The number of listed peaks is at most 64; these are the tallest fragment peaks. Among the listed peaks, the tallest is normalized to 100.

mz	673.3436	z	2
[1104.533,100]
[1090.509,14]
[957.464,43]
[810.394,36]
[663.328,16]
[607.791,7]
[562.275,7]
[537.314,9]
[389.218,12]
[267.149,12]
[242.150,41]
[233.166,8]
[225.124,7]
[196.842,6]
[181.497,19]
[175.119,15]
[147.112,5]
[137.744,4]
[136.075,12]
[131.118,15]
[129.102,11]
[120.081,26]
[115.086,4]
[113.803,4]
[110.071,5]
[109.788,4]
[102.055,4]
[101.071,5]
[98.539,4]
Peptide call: LQFFFTQMQR (99%)
Formula: C63H92N16O15S; Error: +5.8 ppm; Source protein: Uncharacterized protein (TGME49_319900, S8F9P9); Protein positions: 1773-1782; Species: Toxoplasma gondii; Order taken from the database: L1-Q2, Q7-Q9
Fragment annotation: immonium Q = 101.071; immonium F = 120.081; y(1) = 175.119; b(2)-17 = 225.124; b(2) = 242.150; b(3) = 389.218; y(4) = 562.275; y(9)-18^2+ = 607.791; y(5) = 663.328; y(6) = 810.394; y(7) = 957.464; y(8) = 1104.533

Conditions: Species: Toxoplasma gondii ME49. Sample details: strain: ME49; extract: in-gel tryptic digest. Digestion of the proteins employed trypsin. The instrument was Orbitrap Eclipse.